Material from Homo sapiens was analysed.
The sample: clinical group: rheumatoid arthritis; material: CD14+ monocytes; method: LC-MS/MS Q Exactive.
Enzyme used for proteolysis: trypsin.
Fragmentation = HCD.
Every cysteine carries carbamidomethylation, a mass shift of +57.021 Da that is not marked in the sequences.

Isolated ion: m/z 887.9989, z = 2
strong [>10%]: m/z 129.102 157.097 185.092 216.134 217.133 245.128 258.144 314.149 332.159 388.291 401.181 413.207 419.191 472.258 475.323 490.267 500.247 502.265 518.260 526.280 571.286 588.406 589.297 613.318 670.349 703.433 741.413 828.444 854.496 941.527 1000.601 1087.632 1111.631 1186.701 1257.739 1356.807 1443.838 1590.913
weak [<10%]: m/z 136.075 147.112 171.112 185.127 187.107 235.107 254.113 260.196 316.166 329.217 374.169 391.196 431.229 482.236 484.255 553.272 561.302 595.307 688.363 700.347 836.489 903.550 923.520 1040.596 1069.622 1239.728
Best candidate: SPFSVAVSPSLDLSKIK
Estimated confidence: very high
Mods: none
Precursor mass error: -2.5 ppm
Share of listed intensity explained: 85%
Cleavages seen: 14 of 16
Measured neutral mass: 1773.983 Da
Annotated peaks: y_1+ 147.112, y_2+ 260.196, y_3+ 388.291, y_4+ 475.323, y_5+ 588.406, y_6+ 703.433, y_8+ 903.550, y_9+ 1000.601, y_10+ 1087.632, y_11+ 1186.701, y_12+ 1257.739, y_13+ 1356.807, y_14+ 1443.838, y_15+ 1590.913, b_2+ 185.092, b_3+ 332.159, b_4+ 419.191, b_5+ 518.260, b_6+ 589.297, b_7+ 688.363, y_1-H2O+ 129.102, y_10-H2O+ 1069.622, y_12-H2O+ 1239.728, b_3-H2O+ 314.149, b_4-H2O+ 401.181, b_5-H2O+ 500.247, b_6-H2O+ 571.286, b_7-H2O+ 670.349, a_2+ 157.097, a_4+ 391.196, a_5+ 490.267, a_6+ 561.302, internal-VA 171.112, internal-SV 187.107, internal-SK 216.134, internal-PF-CO 217.133, internal-FS 235.107, internal-PF 245.128, internal-SVA 258.144, internal-LSK 329.217, internal-PFSV 431.229, internal-PFSVA 502.265, internal-PSLDLS 613.318